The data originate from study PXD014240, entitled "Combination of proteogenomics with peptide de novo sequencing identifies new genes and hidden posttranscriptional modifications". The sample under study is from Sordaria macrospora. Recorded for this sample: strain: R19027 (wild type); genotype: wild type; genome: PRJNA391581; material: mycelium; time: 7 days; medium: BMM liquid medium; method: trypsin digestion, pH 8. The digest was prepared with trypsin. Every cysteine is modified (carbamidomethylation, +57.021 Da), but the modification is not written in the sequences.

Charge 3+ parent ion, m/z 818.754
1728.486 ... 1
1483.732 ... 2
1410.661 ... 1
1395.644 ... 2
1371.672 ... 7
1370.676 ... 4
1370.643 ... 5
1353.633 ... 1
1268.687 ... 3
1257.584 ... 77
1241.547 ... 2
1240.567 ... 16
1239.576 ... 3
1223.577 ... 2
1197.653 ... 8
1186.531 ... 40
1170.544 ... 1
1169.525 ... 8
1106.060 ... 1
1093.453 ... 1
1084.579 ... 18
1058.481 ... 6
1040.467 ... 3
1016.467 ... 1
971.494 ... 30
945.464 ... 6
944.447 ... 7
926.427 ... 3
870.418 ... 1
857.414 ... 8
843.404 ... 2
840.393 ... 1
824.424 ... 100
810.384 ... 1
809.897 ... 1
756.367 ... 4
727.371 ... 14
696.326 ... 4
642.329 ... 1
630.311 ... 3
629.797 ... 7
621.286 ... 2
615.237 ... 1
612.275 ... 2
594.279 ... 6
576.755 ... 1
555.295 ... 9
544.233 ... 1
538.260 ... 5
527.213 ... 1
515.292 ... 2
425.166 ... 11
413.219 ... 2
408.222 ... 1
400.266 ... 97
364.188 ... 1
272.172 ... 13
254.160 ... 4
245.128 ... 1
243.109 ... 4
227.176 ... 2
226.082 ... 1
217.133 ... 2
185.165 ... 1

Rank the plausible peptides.
FPGPGVSNTSNQAILFPPDDPRK
Reliability: almost certain

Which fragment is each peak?
a(2) (217.13) | IL internal (227.18) | NQ internal (243.11) | b(2) (245.13) | PR internal (254.16) | y(6)^2 (364.19) | y(3) (400.27) | PGPGV internal (408.22) | PPDD internal (425.17) | y(4) (515.29) | b(6) (555.30) | y(5) (630.31) | b(7) (642.33) | y(6) (727.37) | b(8) (756.37) | y(7) (824.42) | b(9)-17 (840.39) | b(9) (857.41) | b(10)-18 (926.43) | b(10) (944.45) | y(8) (971.49) | b(11)-18 (1040.47) | b(11) (1058.48) | y(9) (1084.58) | b(12)-17 (1169.53) | b(12) (1186.53) | y(10) (1197.65) | b(13)-18 (1239.58) | b(13)-17 (1240.57) | b(13) (1257.58) | y(11) (1268.69) | b(14)-17 (1353.63) | b(14) (1370.68) | b(15) (1483.73)

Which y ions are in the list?
y3, y4, y5, y6, y7, y8, y9, y10 and y11.

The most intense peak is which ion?
Identity of m/z 824.424: y(7) - the last 7 residues (PPDDPRK), charge 1+.

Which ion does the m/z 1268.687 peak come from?
m/z 1268.687 = y(11); the last 11 residues (AILFPPDDPRK), charge 1+.